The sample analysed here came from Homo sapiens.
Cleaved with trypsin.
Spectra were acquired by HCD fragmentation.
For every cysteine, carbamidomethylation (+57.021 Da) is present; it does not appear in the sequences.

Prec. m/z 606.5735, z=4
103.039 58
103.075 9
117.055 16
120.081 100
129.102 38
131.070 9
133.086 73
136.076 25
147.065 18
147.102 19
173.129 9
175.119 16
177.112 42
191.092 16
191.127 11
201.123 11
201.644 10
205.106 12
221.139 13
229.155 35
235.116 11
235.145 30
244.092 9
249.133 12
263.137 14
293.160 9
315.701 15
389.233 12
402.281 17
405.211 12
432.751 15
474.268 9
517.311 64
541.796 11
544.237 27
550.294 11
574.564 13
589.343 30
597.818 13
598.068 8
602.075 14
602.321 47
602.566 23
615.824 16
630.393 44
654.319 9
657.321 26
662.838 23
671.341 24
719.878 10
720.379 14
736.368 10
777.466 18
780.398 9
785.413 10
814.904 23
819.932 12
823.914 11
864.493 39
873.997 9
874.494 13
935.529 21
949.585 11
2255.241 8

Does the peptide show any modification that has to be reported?
Yes, it carries deamidation on Q4.

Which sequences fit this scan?
1. EREQ(deam)IKSLNNQFASFIDKVR 0.99

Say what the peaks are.
y1	175.119
y3	402.281
y3^2+	201.644
y4	517.311
y5	630.393
y5^2+	315.701
y6	777.466
y6^2+	389.233
y7	864.493
y7^2+	432.751
y8	935.529
y9^2+	541.796
y12^2+	719.878
y14^2+	819.932
b4	544.237
b5	657.321
b6	785.413
b9^2+	550.294
b10^3+	405.211
b11^2+	671.341
b13^2+	780.398
b14^2+	823.914
b11-NH3^2+	662.838
b12-NH3^2+	736.368
b14-H2O^2+	814.904
parent-H2O^4+	602.075
parent-NH3^4+	602.321
internal SL-CO	173.129
internal SL	201.123
Imm-F	120.081
parent-NH3^4+ isotope	602.566
y12^2+ isotope	720.379

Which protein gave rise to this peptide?
Keratin, type II cytoskeletal 1 (KRT1, P04264), residues 180 to 199.

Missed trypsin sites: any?
Total missed: 3 (after R2, K6 and K18).

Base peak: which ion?
The ion at m/z 120.081 is Imm-F, corresponding to the immonium ion of phenylalanine.